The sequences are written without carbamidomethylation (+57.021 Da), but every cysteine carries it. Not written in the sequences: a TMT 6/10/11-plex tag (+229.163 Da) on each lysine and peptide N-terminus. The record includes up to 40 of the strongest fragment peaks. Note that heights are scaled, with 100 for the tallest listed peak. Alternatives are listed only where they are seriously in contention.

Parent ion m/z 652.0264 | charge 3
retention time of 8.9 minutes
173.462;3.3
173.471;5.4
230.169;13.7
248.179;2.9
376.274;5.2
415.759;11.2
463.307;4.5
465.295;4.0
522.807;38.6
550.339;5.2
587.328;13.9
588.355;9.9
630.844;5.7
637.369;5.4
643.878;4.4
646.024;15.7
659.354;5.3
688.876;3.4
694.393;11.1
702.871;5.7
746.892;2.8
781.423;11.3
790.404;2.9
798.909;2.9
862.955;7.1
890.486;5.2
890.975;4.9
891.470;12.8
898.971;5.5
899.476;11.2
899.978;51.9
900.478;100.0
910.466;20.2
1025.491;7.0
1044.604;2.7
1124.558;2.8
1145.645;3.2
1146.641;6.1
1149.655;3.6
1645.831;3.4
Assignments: b6(2+) at 522.81 | y7 at 910.47 | precursor-H2O(3+) at 646.02 | b7(2+) at 587.33 | whole tag at 230.17 | y6 at 781.42 | b4(2+) at 415.76 | y5 at 694.39 | y8 at 1025.49 | b8(2+) at 630.84 | b10(2+) at 702.87 | y4 at 637.37 | b9(2+) at 659.35 | y3 at 550.34 | y1 at 376.27 | y2 at 463.31 | b5(2+) at 465.30 | y9 at 1124.56 | b6 at 1044.60
Putative peptide: GKGEVDESGSSSK
Confidence: confident
Alternative assignments: n/a
Modified residues: only the fixed ones
Chemical formula: C73[13C]12H143N18[15N]3O30
Theoretical neutral mass: 1953.0623 Da
Precursor error: -2.5 ppm
Share of listed intensity explained: 43%
Bond coverage: 9 of 12
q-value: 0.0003
Residues whose order the peaks leave open: G1-E4

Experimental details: The sample comes from Thermochaetoides thermophila. Recorded for this sample: strain: CGMCC 3.17990; material: mycelium; medium: CCM medium; time: 3 days growth; temperature: 30, 50 and 55 °C mixed in one TMT set; fraction: 8. The sample was digested using trypsin. Measured on Q Exactive Plus (HCD).